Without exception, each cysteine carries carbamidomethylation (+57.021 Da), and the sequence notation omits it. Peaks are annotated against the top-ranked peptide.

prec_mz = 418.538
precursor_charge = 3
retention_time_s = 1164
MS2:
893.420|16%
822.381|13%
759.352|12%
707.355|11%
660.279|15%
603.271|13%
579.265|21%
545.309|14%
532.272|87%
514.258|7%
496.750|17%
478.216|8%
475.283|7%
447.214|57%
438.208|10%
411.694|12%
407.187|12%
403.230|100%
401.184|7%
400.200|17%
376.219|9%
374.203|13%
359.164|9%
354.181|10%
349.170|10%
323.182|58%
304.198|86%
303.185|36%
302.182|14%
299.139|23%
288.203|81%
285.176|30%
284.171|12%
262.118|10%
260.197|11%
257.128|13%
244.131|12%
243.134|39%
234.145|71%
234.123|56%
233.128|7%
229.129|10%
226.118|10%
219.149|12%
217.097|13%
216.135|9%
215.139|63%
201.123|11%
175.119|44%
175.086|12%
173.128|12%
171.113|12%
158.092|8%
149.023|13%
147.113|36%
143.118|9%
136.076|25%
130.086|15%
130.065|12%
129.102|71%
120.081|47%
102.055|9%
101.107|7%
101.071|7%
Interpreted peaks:
* 147.113 = y1 +K
* 234.145 = y2 +S
* 349.170 = y3 +D
* 175.086 = y3^2+
* 478.216 = y4 +E
* 579.265 = y5 +T
* 707.355 = y6 +K
* 354.181 = y6^2+
* 822.381 = y7 +D
* 411.694 = y7^2+
* 893.420 = y8 +A
* 447.214 = y8^2+
* 496.750 = y9^2+ +V
* 262.118 = b2 +NF
* 129.102 = y1-H2O
* 130.086 = y1-NH3
* 216.135 = y2-H2O
* 438.208 = y8-H2O^2+
* 234.123 = a2
* 101.107 = immonium K
* 102.055 = immonium E
* 120.081 = immonium F
Best match: NFVADKTEDSK
Reliability: almost certain
Molecular formula: C53H84N14O21; Share of listed intensity explained: 34%; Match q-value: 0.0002; From protein: LysM domain-containing protein (AXG93_4443s1020, A0A176VVJ9); Protein positions: 168-178; Observed mass: 1252.592 Da

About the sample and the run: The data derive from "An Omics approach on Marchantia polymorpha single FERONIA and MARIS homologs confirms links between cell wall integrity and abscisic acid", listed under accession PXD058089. Organism of origin: Marchantia polymorpha. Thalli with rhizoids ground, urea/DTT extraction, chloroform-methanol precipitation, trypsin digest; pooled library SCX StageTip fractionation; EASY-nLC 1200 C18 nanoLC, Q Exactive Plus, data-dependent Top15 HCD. Experimental condition: run type: fraction series; material: thallus with rhizoids; pooled conditions: Tak-1, Tak-2, Mpfer-1, Mpmri-1; extract: strong cation exchange fractionation; fraction: SCX fraction 6. Enzyme used for proteolysis: trypsin. These are HCD spectra acquired on Q Exactive Plus.